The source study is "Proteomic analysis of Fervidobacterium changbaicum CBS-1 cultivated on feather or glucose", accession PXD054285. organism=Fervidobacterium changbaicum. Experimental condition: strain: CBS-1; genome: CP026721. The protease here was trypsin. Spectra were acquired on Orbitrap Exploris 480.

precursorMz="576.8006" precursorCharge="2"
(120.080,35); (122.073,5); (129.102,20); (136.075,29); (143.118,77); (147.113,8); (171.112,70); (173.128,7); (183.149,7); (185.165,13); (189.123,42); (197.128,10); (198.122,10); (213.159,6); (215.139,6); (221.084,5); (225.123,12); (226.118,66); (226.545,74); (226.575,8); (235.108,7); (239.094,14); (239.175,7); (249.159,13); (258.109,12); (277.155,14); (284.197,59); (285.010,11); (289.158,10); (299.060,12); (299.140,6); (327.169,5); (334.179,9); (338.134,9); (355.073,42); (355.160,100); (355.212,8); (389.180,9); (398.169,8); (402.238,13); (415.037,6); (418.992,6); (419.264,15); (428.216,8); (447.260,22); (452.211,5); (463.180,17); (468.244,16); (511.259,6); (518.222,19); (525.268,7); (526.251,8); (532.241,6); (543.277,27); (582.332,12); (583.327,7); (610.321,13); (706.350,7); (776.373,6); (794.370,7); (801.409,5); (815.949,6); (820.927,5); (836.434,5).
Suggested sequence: AVLYYPQELG (firm)
PTMs: none
Theoretical neutral mass: 1151.5863 Da
Error: +0.3 ppm
Intensity explained: 48%
Cleavages seen: 5 of 9
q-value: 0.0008
Protein: Peroxiredoxin (CBS1_06530, A0AAE5XBZ0)
Organism: Fervidobacterium changbaicum
Precursor neutral mass: 1151.587 Da
Specificity: one end was not made by the enzyme
Residues whose order the peaks leave open: A1-V2, P6-E8, L9-G10
Interpreted peaks: imm. Y at 136.075; a2 at 143.118; b2 at 171.112; y2 at 189.123; b3 at 284.197; internal PQE at 355.160; internal YPQ at 389.180; a4 at 419.264; y4-H2O at 428.216; b4 at 447.260; internal PQEL at 468.244; internal YPQE at 518.222; y5-H2O at 525.268; y5-NH3 at 526.251; y5 at 543.277; a5 at 582.332; b5 at 610.321